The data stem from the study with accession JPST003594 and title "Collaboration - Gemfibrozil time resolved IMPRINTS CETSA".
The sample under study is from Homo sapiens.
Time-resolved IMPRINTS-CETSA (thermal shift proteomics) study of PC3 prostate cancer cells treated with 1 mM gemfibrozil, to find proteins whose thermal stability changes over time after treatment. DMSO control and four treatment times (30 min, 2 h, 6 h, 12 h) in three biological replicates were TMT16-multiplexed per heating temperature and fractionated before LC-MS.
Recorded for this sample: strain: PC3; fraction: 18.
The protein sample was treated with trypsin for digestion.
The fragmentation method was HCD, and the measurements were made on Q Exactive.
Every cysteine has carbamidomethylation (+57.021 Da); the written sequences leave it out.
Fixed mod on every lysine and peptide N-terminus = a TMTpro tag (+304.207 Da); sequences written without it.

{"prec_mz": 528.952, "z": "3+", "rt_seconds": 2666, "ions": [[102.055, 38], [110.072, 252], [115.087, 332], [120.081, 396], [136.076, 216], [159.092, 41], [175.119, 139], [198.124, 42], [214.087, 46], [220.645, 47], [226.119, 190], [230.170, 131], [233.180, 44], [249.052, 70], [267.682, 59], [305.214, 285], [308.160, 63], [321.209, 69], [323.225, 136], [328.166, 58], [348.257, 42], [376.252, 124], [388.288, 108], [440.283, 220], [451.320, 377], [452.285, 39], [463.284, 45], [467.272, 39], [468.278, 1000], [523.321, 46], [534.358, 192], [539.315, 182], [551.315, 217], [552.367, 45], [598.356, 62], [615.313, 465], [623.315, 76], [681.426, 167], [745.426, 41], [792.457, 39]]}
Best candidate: YM[Oxidation]PQFM[Oxidation]K
Probability correct: 99%
PTMs: oxidation on M2 and oxidation on M6
Chemical formula: C60[13C]14H115N11[15N]4O18S2
Theoretical neutral mass: 1583.8337 Da
Intensity explained: 63%
Bonds covered: 5 of 6
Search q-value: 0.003
From protein: Oligoribonuclease, mitochondrial (REXO2, Q9Y3B8)
Fragment assignments: y1 at 451.320; y2 at 598.356; y3 at 745.426; b1 at 468.278; b2 at 615.313; y2-CH4SO at 534.358; y3-CH4SO at 681.426; b2-CH4SO at 551.315; a1 at 440.283; internal PQ-CO at 198.124; internal PQ at 226.119; Imm-F at 120.081; Imm-Y at 136.076; tag ion at 305.214